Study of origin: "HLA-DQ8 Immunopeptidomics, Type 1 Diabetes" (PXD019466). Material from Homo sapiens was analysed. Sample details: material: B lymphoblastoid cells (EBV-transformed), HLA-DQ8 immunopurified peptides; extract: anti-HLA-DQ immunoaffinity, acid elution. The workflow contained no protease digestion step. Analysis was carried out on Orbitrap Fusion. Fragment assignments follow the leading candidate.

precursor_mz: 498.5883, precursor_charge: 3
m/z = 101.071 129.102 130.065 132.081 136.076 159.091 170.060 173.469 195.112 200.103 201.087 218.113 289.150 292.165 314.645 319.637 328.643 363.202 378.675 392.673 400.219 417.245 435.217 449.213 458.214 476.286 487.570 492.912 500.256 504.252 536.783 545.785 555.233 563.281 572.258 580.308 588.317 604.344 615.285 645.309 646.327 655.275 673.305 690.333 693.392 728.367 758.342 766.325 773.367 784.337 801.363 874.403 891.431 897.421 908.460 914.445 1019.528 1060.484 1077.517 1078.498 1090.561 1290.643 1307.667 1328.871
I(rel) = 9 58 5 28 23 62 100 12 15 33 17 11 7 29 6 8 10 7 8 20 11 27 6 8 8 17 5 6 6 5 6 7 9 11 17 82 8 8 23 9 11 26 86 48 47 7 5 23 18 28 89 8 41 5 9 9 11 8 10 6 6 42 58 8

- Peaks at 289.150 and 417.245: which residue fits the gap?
  Taking the difference yields 128.095, in agreement with lysine (K), residue mass 128.095.

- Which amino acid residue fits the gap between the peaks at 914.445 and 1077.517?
  The separation is 163.072, consistent with tyrosine (Y) at residue mass 163.063.

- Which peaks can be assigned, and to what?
  y2+ +QA 218.113 | y3+ +A 289.150 | y4+ +K 417.245 | y5+ +Y 580.308 | y6+ +I 693.392 | y11+ 1307.667 | b3+ +WDR 458.214 | b4+ +N 572.258 | b5+ +T 673.305 | b6+ +Q 801.363 | b7+ +I 914.445 | b8+ +Y 1077.517 | y2-H2O+ 200.103 | y2-NH3+ 201.087 | y4-NH3+ 400.219 | y5-NH3+ 563.281 | y10-NH3++ 588.317 | y11-NH3+ 1290.643 | b4-NH3+ 555.233 | b5-NH3++ 328.643 | b6-NH3+ 784.337 | b6-NH3++ 392.673 | b7-NH3+ 897.421 | b7-NH3++ 449.213 | b8-NH3+ 1060.484 | a5+ 645.309 | a6+ 773.367 | precursor-NH3+++ 492.912 | internal-YK 292.165 | internal-YKA 363.202 | internal-IYKA 476.286 | internal-RNTQ 500.256 | imm(Q) 101.071 | imm(Y) 136.076 | imm(W) 159.091

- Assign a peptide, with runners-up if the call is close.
  - WDRNTQIYKAQA, probability 99%

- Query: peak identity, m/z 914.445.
  Ion b7+ is the peak at m/z 914.445: the first 7 residues (WDRNTQI), charge 1+.

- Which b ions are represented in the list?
  b3, b4, b5, b6, b7 and b8.

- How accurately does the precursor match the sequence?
  Using the theoretical m/z of 498.5880, one obtains an error of +0.5 ppm.

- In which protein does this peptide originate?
  HLA class I histocompatibility antigen, B alpha chain (HLA-B, P01889), residues 84 to 95.